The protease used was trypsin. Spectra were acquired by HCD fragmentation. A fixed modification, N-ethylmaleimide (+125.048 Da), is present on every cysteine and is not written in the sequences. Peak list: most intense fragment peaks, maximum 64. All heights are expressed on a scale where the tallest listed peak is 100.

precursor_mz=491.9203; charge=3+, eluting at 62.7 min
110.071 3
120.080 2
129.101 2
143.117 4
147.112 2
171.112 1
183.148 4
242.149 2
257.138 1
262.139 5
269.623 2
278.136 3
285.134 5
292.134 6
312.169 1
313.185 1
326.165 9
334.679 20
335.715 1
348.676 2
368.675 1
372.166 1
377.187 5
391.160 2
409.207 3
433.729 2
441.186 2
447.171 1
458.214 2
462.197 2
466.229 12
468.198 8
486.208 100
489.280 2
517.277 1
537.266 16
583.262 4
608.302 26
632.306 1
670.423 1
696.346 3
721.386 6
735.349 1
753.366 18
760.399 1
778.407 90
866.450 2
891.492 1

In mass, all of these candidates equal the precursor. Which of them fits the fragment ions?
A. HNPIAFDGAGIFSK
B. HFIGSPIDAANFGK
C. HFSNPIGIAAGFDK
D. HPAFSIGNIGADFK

C.

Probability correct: 0.99
Explained peaks:
m/z 486.208: b4
m/z 778.407: y8
m/z 608.302: y6
m/z 753.366: b7
m/z 537.266: y5
m/z 466.229: y4
m/z 468.198: b4-H2O
m/z 721.386: y7
m/z 292.134: b5^2+
m/z 285.134: b2
m/z 377.187: b7^2+
m/z 262.139: y2
m/z 583.262: b5
m/z 143.117: internal-IG-CO
m/z 409.207: y3
m/z 696.346: b6
m/z 110.071: imm H
m/z 391.160: internal-AGFD
m/z 348.676: b6^2+
m/z 433.729: b8^2+
m/z 147.112: y1
m/z 242.149: internal-GIA
m/z 120.080: imm F
m/z 458.214: a4
m/z 866.450: b8
m/z 129.101: y1-H2O
m/z 171.112: internal-IG
m/z 891.492: y9
m/z 760.399: y8-H2O
m/z 372.166: b3
m/z 368.675: b7-NH3^2+
m/z 257.138: a2
m/z 313.185: internal-GIAA
m/z 735.349: b7-H2O